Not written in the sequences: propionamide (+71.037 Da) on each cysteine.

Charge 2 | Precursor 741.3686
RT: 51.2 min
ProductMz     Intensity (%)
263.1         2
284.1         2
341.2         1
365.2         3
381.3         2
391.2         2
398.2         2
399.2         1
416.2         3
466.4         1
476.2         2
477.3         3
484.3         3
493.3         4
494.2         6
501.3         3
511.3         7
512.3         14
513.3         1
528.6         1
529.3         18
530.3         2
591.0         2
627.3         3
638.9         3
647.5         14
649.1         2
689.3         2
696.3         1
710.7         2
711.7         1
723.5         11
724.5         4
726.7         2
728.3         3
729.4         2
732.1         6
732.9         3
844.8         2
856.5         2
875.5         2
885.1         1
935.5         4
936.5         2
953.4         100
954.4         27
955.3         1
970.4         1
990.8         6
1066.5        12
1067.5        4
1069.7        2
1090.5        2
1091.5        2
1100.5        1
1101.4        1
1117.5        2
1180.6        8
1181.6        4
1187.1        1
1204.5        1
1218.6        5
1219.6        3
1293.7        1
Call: STLNLPQTDFSMK
Assignment confidence: 99%
Modified residues: none
Chemical formula: C64H104N16O22S
Calculated monoisotopic mass: 1480.7232 Da
Error: -0.4 ppm
Bonds covered: 7 of 12
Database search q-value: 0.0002
Order not shown by the fragments: S1-T2, P6-Q7, D9-F10, S11-K13
Peak identities: 953.4 y8; 954.4 y8 isotope; 529.3 b5; 647.5 y11²⁺; 512.3 b5-NH3 or y4; 1066.5 y9; 1180.6 y10; 511.3 b5-H2O; 494.2 y4-H2O; 1067.5 y9 isotope; 935.5 y8-H2O; 1181.6 y10 isotope; 728.3 y6; 416.2 b4; 501.3 a5; 627.3 y5; 365.2 y3; 477.3 y8²⁺; 398.2 b4-H2O; 530.3 b5 isotope; 1117.5 b10; 729.4 y6 isotope

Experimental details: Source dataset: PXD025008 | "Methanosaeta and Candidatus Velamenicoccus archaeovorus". The peptides result from digestion with trypsin. Spectra were acquired by CID fragmentation; the instrument was LTQ Orbitrap Velos. Fragment m/z values are accurate only to about 0.5.